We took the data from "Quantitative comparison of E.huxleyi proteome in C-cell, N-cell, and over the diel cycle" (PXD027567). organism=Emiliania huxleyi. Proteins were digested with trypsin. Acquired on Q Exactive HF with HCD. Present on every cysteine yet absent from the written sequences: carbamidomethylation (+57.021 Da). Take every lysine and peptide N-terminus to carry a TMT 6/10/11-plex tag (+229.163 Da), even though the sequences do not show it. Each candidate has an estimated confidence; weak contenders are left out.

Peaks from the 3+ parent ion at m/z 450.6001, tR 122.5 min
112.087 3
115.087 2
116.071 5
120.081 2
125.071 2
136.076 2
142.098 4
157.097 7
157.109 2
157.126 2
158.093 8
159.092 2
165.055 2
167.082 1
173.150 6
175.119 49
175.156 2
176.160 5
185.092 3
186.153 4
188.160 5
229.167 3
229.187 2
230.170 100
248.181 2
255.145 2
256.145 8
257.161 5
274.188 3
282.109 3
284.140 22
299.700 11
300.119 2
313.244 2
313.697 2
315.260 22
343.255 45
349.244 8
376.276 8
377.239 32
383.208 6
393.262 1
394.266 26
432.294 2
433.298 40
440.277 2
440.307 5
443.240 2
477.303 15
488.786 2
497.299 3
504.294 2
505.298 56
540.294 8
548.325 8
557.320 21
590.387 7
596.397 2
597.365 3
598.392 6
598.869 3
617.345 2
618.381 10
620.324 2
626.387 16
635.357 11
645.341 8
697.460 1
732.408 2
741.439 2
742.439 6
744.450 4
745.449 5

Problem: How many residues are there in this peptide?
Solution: 8 residues in total.

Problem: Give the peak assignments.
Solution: y1 at 376.276, y2 at 433.298, y3 at 548.325, y4 at 635.357, y5 at 732.408, b1 at 377.239, b2 at 505.298, b3 at 618.381, y4-H2O at 617.345, a1 at 349.244, a2 at 477.303, a3 at 590.387, PSD-H2O internal at 282.109, PSD internal at 300.119, imm. F at 120.081, intact tag at 230.170

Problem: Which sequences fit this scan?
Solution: FQLPSDGK
Chance of being right: 99%
Other candidates: -

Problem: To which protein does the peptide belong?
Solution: H(+)-transporting two-sector ATPase (ATPVA, R1FNW2), residues 574 to 581 (shared; other genes: 1).